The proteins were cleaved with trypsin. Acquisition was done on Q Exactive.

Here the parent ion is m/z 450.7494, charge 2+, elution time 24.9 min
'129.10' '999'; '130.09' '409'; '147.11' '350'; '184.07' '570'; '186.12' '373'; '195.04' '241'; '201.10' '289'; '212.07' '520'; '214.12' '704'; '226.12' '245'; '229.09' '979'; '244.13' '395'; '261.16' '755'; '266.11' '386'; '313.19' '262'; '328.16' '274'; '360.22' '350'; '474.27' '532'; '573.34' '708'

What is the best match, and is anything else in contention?
* NNVVNVNK	almost certain

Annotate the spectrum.
147.11 y1 | 261.16 y2 | 360.22 y3 | 474.27 y4 | 573.34 y5 | 229.09 b2 | 328.16 b3 | 129.10 y1-H2O | 130.09 y1-NH3 | 244.13 y2-NH3 | 212.07 b2-NH3 | 201.10 a2 | 186.12 NV-CO internal | 214.12 NV internal | 313.19 NVV internal

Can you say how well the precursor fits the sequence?
The calculated m/z comes out at 450.7485, for an error of +2.0 ppm.

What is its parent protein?
Transforming growth factor-beta-induced protein ig-h3 (TGFBI, F6UMQ4), residues 603 to 610 (not unique: other genes encoding it, 1).

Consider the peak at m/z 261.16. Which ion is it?
The peak at m/z 261.16 is the ion y2, which here means the last 2 residues (NK), charge 1+.

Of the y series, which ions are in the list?
y1, y2, y3, y4 and y5.